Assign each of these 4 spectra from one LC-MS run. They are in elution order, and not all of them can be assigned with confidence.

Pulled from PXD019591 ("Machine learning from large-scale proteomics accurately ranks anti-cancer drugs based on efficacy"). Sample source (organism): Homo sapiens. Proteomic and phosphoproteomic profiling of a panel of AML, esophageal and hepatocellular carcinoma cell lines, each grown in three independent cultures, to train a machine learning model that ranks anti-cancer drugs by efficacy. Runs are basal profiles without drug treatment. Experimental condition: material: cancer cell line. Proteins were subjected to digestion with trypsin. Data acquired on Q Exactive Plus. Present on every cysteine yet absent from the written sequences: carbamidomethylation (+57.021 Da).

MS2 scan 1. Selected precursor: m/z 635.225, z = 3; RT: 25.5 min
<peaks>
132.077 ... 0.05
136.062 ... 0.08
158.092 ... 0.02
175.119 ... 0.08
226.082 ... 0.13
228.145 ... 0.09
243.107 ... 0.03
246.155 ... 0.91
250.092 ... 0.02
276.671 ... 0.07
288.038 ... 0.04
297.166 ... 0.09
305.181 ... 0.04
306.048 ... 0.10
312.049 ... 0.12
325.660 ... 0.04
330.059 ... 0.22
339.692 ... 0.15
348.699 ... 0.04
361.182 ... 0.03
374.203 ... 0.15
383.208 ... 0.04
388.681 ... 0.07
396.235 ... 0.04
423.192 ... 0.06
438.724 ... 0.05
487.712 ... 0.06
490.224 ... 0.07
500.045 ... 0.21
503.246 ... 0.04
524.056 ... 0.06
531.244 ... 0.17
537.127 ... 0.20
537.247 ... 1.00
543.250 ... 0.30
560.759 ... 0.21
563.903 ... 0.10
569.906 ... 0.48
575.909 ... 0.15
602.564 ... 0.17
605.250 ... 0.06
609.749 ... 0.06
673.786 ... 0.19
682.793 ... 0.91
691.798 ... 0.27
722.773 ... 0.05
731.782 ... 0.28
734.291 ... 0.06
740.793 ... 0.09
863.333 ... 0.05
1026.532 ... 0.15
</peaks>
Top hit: RAS[Phospho]VRGS[Phospho]S[Phospho]EEDEDAR
Reliability: 0.98
Taxon: Homo sapiens | Precursor neutral mass: 1902.653 Da
Assignments:
<peaks>
132.077 ... 0.05 [?]
136.062 ... 0.08 [?]
158.092 ... 0.02 [y1-NH3+]
175.119 ... 0.08 [y1+]
226.082 ... 0.13 [?]
228.145 ... 0.09 [b2+]
243.107 ... 0.03 [?]
246.155 ... 0.91 [y2+]
250.092 ... 0.02 [?]
276.671 ... 0.07 [b5-H3PO4++]
288.038 ... 0.04 [?]
297.166 ... 0.09 [b3-H3PO4+]
305.181 ... 0.04 [b6-H3PO4++]
306.048 ... 0.10 [?]
312.049 ... 0.12 [?]
325.660 ... 0.04 [b5++]
330.059 ... 0.22 [?]
339.692 ... 0.15 [?]
348.699 ... 0.04 [?]
361.182 ... 0.03 [y3+]
374.203 ... 0.15 [?]
383.208 ... 0.04 [?]
388.681 ... 0.07 [b7-H3PO4++]
396.235 ... 0.04 [b4-H3PO4+]
423.192 ... 0.06 [?]
438.724 ... 0.05 [?]
487.712 ... 0.06 [?]
490.224 ... 0.07 [y4+]
500.045 ... 0.21 [?]
503.246 ... 0.04 [?]
524.056 ... 0.06 [?]
531.244 ... 0.17 [?]
537.127 ... 0.20 [?]
537.247 ... 1.00 [?]
543.250 ... 0.30 [?]
560.759 ... 0.21 [?]
563.903 ... 0.10 [?]
569.906 ... 0.48 [?]
575.909 ... 0.15 [?]
602.564 ... 0.17 [p-H3PO4+++]
605.250 ... 0.06 [y5+]
609.749 ... 0.06 [?]
673.786 ... 0.19 [?]
682.793 ... 0.91 [?]
691.798 ... 0.27 [?]
722.773 ... 0.05 [?]
731.782 ... 0.28 [?]
734.291 ... 0.06 [y6+]
740.793 ... 0.09 [?]
863.333 ... 0.05 [y7+]
1026.532 ... 0.15 [?]
</peaks>

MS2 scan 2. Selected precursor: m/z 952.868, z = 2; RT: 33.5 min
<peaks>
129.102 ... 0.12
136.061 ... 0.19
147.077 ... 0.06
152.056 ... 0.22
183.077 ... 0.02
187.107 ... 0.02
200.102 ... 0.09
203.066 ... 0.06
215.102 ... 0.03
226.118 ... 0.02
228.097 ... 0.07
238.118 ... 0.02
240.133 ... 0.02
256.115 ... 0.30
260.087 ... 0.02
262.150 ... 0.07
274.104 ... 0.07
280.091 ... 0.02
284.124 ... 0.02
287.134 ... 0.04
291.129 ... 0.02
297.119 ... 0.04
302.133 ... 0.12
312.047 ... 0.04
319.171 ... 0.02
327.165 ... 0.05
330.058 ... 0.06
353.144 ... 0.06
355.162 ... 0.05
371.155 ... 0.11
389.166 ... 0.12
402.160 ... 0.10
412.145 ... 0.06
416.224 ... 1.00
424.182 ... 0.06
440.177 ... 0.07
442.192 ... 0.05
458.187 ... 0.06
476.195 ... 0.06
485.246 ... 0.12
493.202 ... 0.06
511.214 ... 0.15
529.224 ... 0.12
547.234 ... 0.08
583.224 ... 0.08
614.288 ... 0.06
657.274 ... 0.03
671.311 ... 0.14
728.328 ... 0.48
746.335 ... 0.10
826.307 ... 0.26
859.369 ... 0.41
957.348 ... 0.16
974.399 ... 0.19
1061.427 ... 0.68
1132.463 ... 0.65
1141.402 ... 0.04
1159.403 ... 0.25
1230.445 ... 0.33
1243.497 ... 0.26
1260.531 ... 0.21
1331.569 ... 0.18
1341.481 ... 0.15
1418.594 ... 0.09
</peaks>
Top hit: SSVDSAQASDMGGES[Phospho]PGSR
Reliability: 0.99
Taxon: Homo sapiens | Precursor neutral mass: 1903.721 Da
Assignments:
<peaks>
129.102 ... 0.12 [?]
136.061 ... 0.19 [?]
147.077 ... 0.06 [a2+]
152.056 ... 0.22 [?]
183.077 ... 0.02 [?]
187.107 ... 0.02 [internal SV]
200.102 ... 0.09 [internal AQ]
203.066 ... 0.06 [internal DS]
215.102 ... 0.03 [internal VD]
226.118 ... 0.02 [?]
228.097 ... 0.07 [?]
238.118 ... 0.02 [?]
240.133 ... 0.02 [?]
256.115 ... 0.30 [?]
260.087 ... 0.02 [?]
262.150 ... 0.07 [y2+]
274.104 ... 0.07 [internal DSA]
280.091 ... 0.02 [?]
284.124 ... 0.02 [internal SVD-H2O]
287.134 ... 0.04 [internal SAQ]
291.129 ... 0.02 [?]
297.119 ... 0.04 [?]
302.133 ... 0.12 [internal SVD]
312.047 ... 0.04 [?]
319.171 ... 0.02 [y3+]
327.165 ... 0.05 [?]
330.058 ... 0.06 [?]
353.144 ... 0.06 [?]
355.162 ... 0.05 [?]
371.155 ... 0.11 [b4-H2O+]
389.166 ... 0.12 [b4+]
402.160 ... 0.10 [internal DSAQ]
412.145 ... 0.06 [?]
416.224 ... 1.00 [y4+]
424.182 ... 0.06 [?]
440.177 ... 0.07 [?]
442.192 ... 0.05 [?]
458.187 ... 0.06 [b5-H2O+]
476.195 ... 0.06 [b5+]
485.246 ... 0.12 [y5-H3PO4+]
493.202 ... 0.06 [?]
511.214 ... 0.15 [?]
529.224 ... 0.12 [b6-H2O+]
547.234 ... 0.08 [b6+]
583.224 ... 0.08 [y5+]
614.288 ... 0.06 [y6-H3PO4+]
657.274 ... 0.03 [?]
671.311 ... 0.14 [y7-H3PO4+]
728.328 ... 0.48 [?]
746.335 ... 0.10 [b8+]
826.307 ... 0.26 [y8+]
859.369 ... 0.41 [y9-H3PO4+]
957.348 ... 0.16 [y9+]
974.399 ... 0.19 [y10-H3PO4+]
1061.427 ... 0.68 [b11-H2O+]
1132.463 ... 0.65 [y12-H3PO4+]
1141.402 ... 0.04 [y11-H2O+]
1159.403 ... 0.25 [y11+]
1230.445 ... 0.33 [y12+]
1243.497 ... 0.26 [?]
1260.531 ... 0.21 [y13-H3PO4+]
1331.569 ... 0.18 [y14-H3PO4+]
1341.481 ... 0.15 [y13-NH3+]
1418.594 ... 0.09 [y15-H3PO4+]
</peaks>

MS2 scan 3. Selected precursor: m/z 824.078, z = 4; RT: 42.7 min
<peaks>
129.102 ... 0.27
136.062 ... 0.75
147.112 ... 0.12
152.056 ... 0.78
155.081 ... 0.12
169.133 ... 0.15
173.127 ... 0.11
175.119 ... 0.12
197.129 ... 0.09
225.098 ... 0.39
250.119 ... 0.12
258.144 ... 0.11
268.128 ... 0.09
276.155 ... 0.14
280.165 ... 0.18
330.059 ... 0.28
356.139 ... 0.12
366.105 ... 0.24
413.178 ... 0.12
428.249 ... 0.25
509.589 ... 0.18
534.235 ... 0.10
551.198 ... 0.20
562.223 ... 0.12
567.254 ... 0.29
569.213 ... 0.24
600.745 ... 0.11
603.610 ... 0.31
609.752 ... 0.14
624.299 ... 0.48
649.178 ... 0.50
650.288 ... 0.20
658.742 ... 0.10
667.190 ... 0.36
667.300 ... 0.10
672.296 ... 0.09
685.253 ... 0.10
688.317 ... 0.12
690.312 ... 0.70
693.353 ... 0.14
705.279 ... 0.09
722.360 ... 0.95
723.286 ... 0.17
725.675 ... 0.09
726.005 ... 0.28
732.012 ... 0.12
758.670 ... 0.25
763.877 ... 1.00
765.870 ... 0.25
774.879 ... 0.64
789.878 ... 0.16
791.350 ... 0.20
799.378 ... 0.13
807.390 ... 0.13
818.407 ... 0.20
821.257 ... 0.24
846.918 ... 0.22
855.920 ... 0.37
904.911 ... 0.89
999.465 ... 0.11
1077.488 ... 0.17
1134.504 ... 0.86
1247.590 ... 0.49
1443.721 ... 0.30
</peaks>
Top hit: SHMSGS[Phospho]PGPGGS[Phospho]NTAPST[Phospho]PVIGGSDKPGMEEK
Reliability: 0.50
Alternatives: SHMS[Phospho]GSPGPGGS[Phospho]NTAPST[Phospho]PVIGGSDKPGMEEK (0.30); SHMSGS[Phospho]PGPGGSNT[Phospho]APST[Phospho]PVIGGSDKPGMEEK (0.05)
Taxon: Homo sapiens | Precursor neutral mass: 3292.283 Da
Assignments for the first candidate:
<peaks>
129.102 ... 0.27 [y1-H2O+]
136.062 ... 0.75 [?]
147.112 ... 0.12 [y1+]
152.056 ... 0.78 [?]
155.081 ... 0.12 [internal PG]
169.133 ... 0.15 [internal PV-CO]
173.127 ... 0.11 [?]
175.119 ... 0.12 [?]
197.129 ... 0.09 [internal PV]
225.098 ... 0.39 [b2+]
250.119 ... 0.12 [?]
258.144 ... 0.11 [y2-H2O+]
268.128 ... 0.09 [?]
276.155 ... 0.14 [y2+]
280.165 ... 0.18 [?]
330.059 ... 0.28 [?]
356.139 ... 0.12 [b3+]
366.105 ... 0.24 [internal PST[Phospho]]
413.178 ... 0.12 [?]
428.249 ... 0.25 [?]
509.589 ... 0.18 [?]
534.235 ... 0.10 [?]
551.198 ... 0.20 [b12-H3PO4++]
562.223 ... 0.12 [internal PST[Phospho]PV]
567.254 ... 0.29 [?]
569.213 ... 0.24 [b6-H3PO4+]
600.745 ... 0.11 [?]
603.610 ... 0.31 [y17+++]
609.752 ... 0.14 [?]
624.299 ... 0.48 [y12++]
649.178 ... 0.50 [b6-H2O+]
650.288 ... 0.20 [?]
658.742 ... 0.10 [b14-H3PO4++]
667.190 ... 0.36 [b6+]
667.300 ... 0.10 [?]
672.296 ... 0.09 [y6-H2O+]
685.253 ... 0.10 [?]
688.317 ... 0.12 [?]
690.312 ... 0.70 [y6+]
693.353 ... 0.14 [?]
705.279 ... 0.09 [?]
722.360 ... 0.95 [y14++]
723.286 ... 0.17 [b8-H3PO4+]
725.675 ... 0.09 [?]
726.005 ... 0.28 [?]
732.012 ... 0.12 [?]
758.670 ... 0.25 [?]
763.877 ... 1.00 [y15-H3PO4++]
765.870 ... 0.25 [?]
774.879 ... 0.64 [?]
789.878 ... 0.16 [?]
791.350 ... 0.20 [?]
799.378 ... 0.13 [?]
807.390 ... 0.13 [y16-H3PO4++]
818.407 ... 0.20 [y7+]
821.257 ... 0.24 [b8+]
846.918 ... 0.22 [?]
855.920 ... 0.37 [y17-H3PO4++]
904.911 ... 0.89 [y17++]
999.465 ... 0.11 [?]
1077.488 ... 0.17 [y10+]
1134.504 ... 0.86 [y11+]
1247.590 ... 0.49 [y12+]
1443.721 ... 0.30 [y14+]
</peaks>

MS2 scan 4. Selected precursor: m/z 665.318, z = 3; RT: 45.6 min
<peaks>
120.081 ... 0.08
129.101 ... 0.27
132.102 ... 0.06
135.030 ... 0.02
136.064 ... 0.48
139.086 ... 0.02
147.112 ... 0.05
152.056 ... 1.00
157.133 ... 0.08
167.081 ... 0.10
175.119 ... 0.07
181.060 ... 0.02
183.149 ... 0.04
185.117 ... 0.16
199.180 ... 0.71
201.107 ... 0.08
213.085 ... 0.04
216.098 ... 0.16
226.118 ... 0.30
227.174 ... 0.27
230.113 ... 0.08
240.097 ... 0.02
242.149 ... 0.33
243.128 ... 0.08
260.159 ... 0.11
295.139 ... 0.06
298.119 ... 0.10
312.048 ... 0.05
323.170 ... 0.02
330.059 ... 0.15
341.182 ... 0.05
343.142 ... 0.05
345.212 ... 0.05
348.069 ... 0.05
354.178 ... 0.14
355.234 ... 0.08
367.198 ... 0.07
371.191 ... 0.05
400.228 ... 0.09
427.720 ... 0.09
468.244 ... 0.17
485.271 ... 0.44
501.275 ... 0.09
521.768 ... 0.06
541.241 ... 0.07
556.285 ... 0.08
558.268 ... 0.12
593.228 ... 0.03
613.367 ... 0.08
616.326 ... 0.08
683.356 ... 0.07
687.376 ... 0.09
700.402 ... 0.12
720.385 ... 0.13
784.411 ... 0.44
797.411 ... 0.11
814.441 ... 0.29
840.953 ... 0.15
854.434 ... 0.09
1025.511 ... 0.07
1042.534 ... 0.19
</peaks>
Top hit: LLQTTNNS[Phospho]PMNSKPQQI
Reliability: 0.90
Taxon: Homo sapiens | Precursor neutral mass: 1992.932 Da
Assignments:
<peaks>
120.081 ... 0.08 [?]
129.101 ... 0.27 [?]
132.102 ... 0.06 [y1+]
135.030 ... 0.02 [?]
136.064 ... 0.48 [?]
139.086 ... 0.02 [?]
147.112 ... 0.05 [?]
152.056 ... 1.00 [?]
157.133 ... 0.08 [?]
167.081 ... 0.10 [?]
175.119 ... 0.07 [?]
181.060 ... 0.02 [?]
183.149 ... 0.04 [?]
185.117 ... 0.16 [?]
199.180 ... 0.71 [a2+]
201.107 ... 0.08 [?]
213.085 ... 0.04 [?]
216.098 ... 0.16 [?]
226.118 ... 0.30 [?]
227.174 ... 0.27 [b2+]
230.113 ... 0.08 [?]
240.097 ... 0.02 [?]
242.149 ... 0.33 [y2-H2O+]
243.128 ... 0.08 [?]
260.159 ... 0.11 [y2+]
295.139 ... 0.06 [?]
298.119 ... 0.10 [?]
312.048 ... 0.05 [?]
323.170 ... 0.02 [?]
330.059 ... 0.15 [?]
341.182 ... 0.05 [?]
343.142 ... 0.05 [internal PMN]
345.212 ... 0.05 [?]
348.069 ... 0.05 [?]
354.178 ... 0.14 [internal PQQ]
355.234 ... 0.08 [b3+]
367.198 ... 0.07 [?]
371.191 ... 0.05 [y3-NH3+]
400.228 ... 0.09 [?]
427.720 ... 0.09 [?]
468.244 ... 0.17 [y4-NH3+]
485.271 ... 0.44 [y4+]
501.275 ... 0.09 [?]
521.768 ... 0.06 [y9++]
541.241 ... 0.07 [?]
556.285 ... 0.08 [y10-H3PO4++]
558.268 ... 0.12 [internal PMNSK]
593.228 ... 0.03 [?]
613.367 ... 0.08 [y5+]
616.326 ... 0.08 [?]
683.356 ... 0.07 [?]
687.376 ... 0.09 [?]
700.402 ... 0.12 [y6+]
720.385 ... 0.13 [?]
784.411 ... 0.44 [?]
797.411 ... 0.11 [y7-NH3+]
814.441 ... 0.29 [y7+]
840.953 ... 0.15 [?]
854.434 ... 0.09 [b8-H3PO4+]
1025.511 ... 0.07 [y9-NH3+]
1042.534 ... 0.19 [y9+]
</peaks>